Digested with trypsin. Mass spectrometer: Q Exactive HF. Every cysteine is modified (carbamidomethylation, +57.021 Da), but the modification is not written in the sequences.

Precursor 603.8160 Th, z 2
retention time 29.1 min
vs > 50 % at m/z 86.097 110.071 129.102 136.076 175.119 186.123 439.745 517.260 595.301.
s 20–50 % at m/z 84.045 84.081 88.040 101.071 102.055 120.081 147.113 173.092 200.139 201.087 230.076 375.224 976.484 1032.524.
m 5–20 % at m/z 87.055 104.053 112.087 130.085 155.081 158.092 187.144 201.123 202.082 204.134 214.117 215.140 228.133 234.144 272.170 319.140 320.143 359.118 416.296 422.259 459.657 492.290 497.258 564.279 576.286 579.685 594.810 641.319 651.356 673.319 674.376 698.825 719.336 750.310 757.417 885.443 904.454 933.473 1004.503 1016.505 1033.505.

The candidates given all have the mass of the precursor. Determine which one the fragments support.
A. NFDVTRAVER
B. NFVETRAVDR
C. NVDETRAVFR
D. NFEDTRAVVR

Option C. Matched b and y ion counts: 2 for A, 2 for B, 7 for C and 2 for D.

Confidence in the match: confident
Peak assignments:
175.12 y1
492.29 y4
375.22 y6 2+
439.75 y7 2+
497.26 y8 2+
214.12 b2
885.44 b8
158.09 y1-NH3
976.48 y8-NH3
87.06 a1
186.12 a2
594.81 precursor-H2O 2+
595.30 precursor-NH3 2+
84.05 imm. E-H2O
88.04 imm. D
102.06 imm. E
112.09 imm. R-NH3
120.08 imm. F